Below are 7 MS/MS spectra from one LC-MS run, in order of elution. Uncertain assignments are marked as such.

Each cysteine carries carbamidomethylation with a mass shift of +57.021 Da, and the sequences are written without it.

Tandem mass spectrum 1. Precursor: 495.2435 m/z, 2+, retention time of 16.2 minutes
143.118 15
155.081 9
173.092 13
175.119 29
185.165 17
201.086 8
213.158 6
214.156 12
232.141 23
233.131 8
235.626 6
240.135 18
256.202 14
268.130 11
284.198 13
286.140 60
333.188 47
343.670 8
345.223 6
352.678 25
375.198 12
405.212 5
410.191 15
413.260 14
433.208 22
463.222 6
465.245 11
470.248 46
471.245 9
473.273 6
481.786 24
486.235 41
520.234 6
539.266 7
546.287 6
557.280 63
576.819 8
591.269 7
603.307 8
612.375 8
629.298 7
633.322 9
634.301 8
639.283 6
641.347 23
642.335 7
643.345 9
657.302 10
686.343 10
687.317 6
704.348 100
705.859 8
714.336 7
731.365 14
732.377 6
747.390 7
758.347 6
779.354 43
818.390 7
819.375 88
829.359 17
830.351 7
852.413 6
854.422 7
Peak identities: 143.118 is a1 | 175.119 is y1 | 232.141 is y2 | 235.626 is y4(2+) | 268.130 is b2-18 | 286.140 is b2 | 333.188 is y3 | 343.670 is y6-18(2+) | 352.678 is y6(2+) | 405.212 is a3 | 410.191 is y7(2+) | 433.208 is b3 | 470.248 is y4 | 486.235 is precursor-18(2+) | 539.266 is y5-18 | 557.280 is y5 | 639.283 is b5-18 | 657.302 is b5 | 686.343 is y6-18 | 687.317 is y6-17 | 704.348 is y6 | 758.347 is b6 | 819.375 is y7
Proposed peptide: [Acetyl]-KDFSHTGR (99%)
Chemical formula: C42H64N14O14; Share of listed intensity explained: 59%; Protein: DNA replication licensing factor MCM4 (MCM4, P33991); Residues: 490-497; Organism: Homo sapiens

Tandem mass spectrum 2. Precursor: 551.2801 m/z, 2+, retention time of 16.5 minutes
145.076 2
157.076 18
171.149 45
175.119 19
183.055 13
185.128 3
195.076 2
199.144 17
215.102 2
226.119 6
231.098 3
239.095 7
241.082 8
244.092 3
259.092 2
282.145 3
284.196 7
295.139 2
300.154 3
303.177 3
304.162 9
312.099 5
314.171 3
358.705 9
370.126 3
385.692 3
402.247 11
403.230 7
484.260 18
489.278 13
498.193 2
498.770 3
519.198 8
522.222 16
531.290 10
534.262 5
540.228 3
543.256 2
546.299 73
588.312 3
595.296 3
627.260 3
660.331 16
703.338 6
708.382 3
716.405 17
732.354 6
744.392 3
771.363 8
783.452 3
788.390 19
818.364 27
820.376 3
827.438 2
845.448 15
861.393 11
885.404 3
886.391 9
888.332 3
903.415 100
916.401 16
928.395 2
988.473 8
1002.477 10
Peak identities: 171.149 is a2 | 175.119 is y1 | 199.144 is b2 | 215.102 is int VD | 244.092 is int DQ | 304.162 is y2 | 314.171 is b3 | 385.692 is y6-18(2+) | 403.230 is y3 | 531.290 is y4 | 660.331 is y5 | 771.363 is y6-17 | 788.390 is y6 | 885.404 is y7-18 | 886.391 is y7-17 | 903.415 is y7 | 1002.477 is y8
Proposed peptide: VVDQQ[Deamidated]QVER (98%)
Chemical formula: C45H76N14O18; Share of listed intensity explained: 42%; Protein: Transcriptional regulator ATRX (ATRX, P46100); Residues: 2189-2197; Organism: Homo sapiens

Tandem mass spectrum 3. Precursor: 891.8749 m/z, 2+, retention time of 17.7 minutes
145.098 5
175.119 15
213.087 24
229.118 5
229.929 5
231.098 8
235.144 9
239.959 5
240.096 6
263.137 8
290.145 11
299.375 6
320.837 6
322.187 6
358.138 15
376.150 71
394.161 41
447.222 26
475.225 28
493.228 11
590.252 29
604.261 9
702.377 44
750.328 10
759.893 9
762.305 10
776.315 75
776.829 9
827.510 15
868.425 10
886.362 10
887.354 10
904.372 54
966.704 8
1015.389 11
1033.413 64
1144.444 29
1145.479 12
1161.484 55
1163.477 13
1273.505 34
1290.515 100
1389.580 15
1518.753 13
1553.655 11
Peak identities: 175.119 is y1 | 213.087 is b2-18 | 229.118 is int VE | 231.098 is b2 | 235.144 is int YV-28 | 263.137 is int YV | 290.145 is y2 | 376.150 is b3-18 | 394.161 is b3 | 475.225 is y4 | 493.228 is b4 | 590.252 is y5 | 604.261 is b5-18 | 750.328 is b6 | 776.315 is y7 | 776.829 is y13(2+) | 886.362 is y8-18 | 887.354 is y8-17 | 904.372 is y8 | 1033.413 is y9 | 1144.444 is y10-17 | 1161.484 is y10 | 1290.515 is y11 | 1389.580 is y12
Proposed peptide: ETYVEQEQGEN[Deamidated]ANDR (85%) / ETYVEQEQGENAN[Deamidated]DR (10%)
These differ only in where the modification sits.
Chemical formula: C71H107N21O33; Share of listed intensity explained: 72%; Protein: Exosome complex exonuclease RRP44 (DIS3, Q9Y2L1); Residues: 130-144; Organism: Homo sapiens

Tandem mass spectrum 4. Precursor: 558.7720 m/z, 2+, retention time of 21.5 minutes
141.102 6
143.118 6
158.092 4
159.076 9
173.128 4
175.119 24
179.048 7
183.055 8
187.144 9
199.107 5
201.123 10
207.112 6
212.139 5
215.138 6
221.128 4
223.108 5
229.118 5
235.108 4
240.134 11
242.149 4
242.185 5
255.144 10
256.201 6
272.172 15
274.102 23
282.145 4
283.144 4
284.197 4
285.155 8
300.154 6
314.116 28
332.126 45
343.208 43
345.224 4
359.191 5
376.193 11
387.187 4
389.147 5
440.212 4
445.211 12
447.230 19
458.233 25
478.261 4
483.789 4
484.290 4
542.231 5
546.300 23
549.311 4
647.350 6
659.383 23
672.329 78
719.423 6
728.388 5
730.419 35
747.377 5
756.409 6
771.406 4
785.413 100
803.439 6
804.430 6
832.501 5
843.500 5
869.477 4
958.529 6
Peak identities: 158.092 is y1-17 | 175.119 is y1 | 255.144 is y2-17 | 272.172 is y2 | 343.208 is y3 | 458.233 is y4 | 672.329 is y6 | 785.413 is y7
Proposed peptide: [Carbamyl]-CKLDVDAPR (90%)
Chemical formula: C45H77N15O16S; Share of listed intensity explained: 39%; Protein: SEC14-like protein 1 (SEC14L1, Q92503); Residues: 59-67; Organism: Homo sapiens

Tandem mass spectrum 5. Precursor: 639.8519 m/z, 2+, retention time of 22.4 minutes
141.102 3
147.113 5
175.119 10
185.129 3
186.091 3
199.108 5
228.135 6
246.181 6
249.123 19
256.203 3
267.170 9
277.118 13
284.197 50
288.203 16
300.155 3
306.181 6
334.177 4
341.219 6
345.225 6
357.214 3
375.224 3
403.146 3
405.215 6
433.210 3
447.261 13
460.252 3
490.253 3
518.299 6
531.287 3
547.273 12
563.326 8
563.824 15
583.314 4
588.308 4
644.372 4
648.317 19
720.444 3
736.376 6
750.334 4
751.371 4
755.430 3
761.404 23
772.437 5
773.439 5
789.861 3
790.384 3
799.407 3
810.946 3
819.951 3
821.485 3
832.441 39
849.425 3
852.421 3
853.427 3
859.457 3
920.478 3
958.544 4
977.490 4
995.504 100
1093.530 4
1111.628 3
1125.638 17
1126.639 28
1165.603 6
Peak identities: 147.113 is y1 | 185.129 is int AL | 246.181 is y2 | 256.203 is a2 | 267.170 is b2-17 | 284.197 is b2 | 306.181 is int K[Acetyl]Y-28 | 334.177 is int K[Acetyl]Y | 357.214 is y3-18 | 375.224 is y3 | 403.146 is int TGDE | 405.215 is int K[Acetyl]YA | 447.261 is b3 | 490.253 is y4 | 518.299 is b4 | 547.273 is y5 | 583.314 is y10(2+) | 648.317 is y6 | 761.404 is y7 | 832.441 is y8 | 977.490 is y9-18 | 995.504 is y9 | 1165.603 is y10
Proposed peptide: LK[Acetyl]YALTGDEVK (55%) / [Acetyl]-LKYALTGDEVK (40%)
These differ only in where the modification sits.

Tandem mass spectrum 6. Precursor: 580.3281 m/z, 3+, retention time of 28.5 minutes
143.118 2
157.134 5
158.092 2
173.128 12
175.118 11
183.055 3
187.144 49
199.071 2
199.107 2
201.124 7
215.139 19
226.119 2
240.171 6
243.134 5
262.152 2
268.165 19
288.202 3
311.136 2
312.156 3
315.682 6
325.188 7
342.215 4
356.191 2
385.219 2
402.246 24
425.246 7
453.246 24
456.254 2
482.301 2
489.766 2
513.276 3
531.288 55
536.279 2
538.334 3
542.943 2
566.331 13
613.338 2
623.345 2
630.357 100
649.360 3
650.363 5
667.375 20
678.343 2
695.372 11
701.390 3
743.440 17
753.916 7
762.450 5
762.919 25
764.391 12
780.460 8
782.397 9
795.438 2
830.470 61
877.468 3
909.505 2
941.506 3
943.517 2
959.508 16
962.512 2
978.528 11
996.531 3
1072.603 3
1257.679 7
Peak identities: 158.092 is y1-17 | 173.128 is int SI-28 | 175.118 is y1 | 201.124 is int SI | 215.139 is int LE-28 | 243.134 is int LE | 288.202 is y2 | 315.682 is y5(2+) | 325.188 is b6-18(2+) | 385.219 is y3-17 | 402.246 is y3 | 482.301 is b4 | 489.766 is b9-18(2+) | 513.276 is y4-18 | 531.288 is y4 | 630.357 is y5 | 649.360 is b6-18 | 667.375 is b6 | 743.440 is y6 | 762.450 is b7-18 | 780.460 is b7 | 830.470 is y7 | 909.505 is b8 | 941.506 is y8-18 | 959.508 is y8 | 978.528 is b9-18 | 996.531 is b9 | 1072.603 is y9 | 1257.679 is y11
Proposed peptide: [Acetyl]-TLPKGQLESIVENIR (65%) / TLPK[Acetyl]GQLESIVENIR (35%)
These differ only in where the modification sits.
Protein: ATP-dependent 6-phosphofructokinase, liver type (PFKL, P17858); Residues: 471-485; Organism: Homo sapiens

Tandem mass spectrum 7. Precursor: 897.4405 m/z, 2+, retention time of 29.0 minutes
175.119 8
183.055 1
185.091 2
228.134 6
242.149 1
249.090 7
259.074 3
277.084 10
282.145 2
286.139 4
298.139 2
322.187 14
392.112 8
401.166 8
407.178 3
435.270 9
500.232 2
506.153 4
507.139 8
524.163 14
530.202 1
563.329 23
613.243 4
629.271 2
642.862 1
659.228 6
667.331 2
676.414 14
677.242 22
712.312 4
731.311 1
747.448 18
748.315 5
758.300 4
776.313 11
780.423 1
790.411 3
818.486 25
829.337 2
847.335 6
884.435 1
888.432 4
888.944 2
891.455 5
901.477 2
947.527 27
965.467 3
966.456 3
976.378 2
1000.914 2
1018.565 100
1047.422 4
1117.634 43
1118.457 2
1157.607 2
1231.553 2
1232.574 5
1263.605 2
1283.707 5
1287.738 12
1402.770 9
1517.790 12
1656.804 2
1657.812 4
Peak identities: 175.119 is y1 | 242.149 is int IQ | 249.090 is a2 | 259.074 is b2-18 | 277.084 is b2 | 286.139 is int DK[Acetyl] | 322.187 is y2 | 392.112 is b3 | 401.166 is int DDK[Acetyl] | 435.270 is y3 | 500.232 is int DDK[Acetyl]V | 507.139 is b4 | 563.329 is y4 | 613.243 is b5-64 | 659.228 is b5-18 | 676.414 is y5 | 677.242 is b5 | 712.312 is b6-64 | 747.448 is y6 | 748.315 is a6 | 758.300 is b6-18 | 776.313 is b6 | 818.486 is y7 | 829.337 is b7-18 | 888.432 is precursor-18(2+) | 947.527 is y8 | 1018.565 is y9 | 1047.422 is b9 | 1117.634 is y10 | 1118.457 is b10 | 1231.553 is b11 | 1287.738 is y11 | 1402.770 is y12 | 1517.790 is y13
Proposed peptide: M[Oxidation]EDDK[Acetyl]VAEAAIQIFR (99%)
Chemical formula: C77H124N20O27S; Share of listed intensity explained: 83%; Protein: Sister chromatid cohesion protein PDS5 homolog A (PDS5A, Q29RF7); Residues: 689-703; Organism: Homo sapiens

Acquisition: Material from Homo sapiens was analysed. Protein amino groups acetylated, ubiquitin removed by USP2 catalytic core, freed lysine amines chemically tagged; ubiquitinated peptides isolated by COFRADIC fractionation; LC-MS/MS on Q Exactive. Sample details: run type: fraction series; strain: Jurkat; material: cell lysate; extract: ubiquitinated peptides (COFRADIC enrichment); method: Q Exactive. Digest: trypsin. Frag. method: HCD.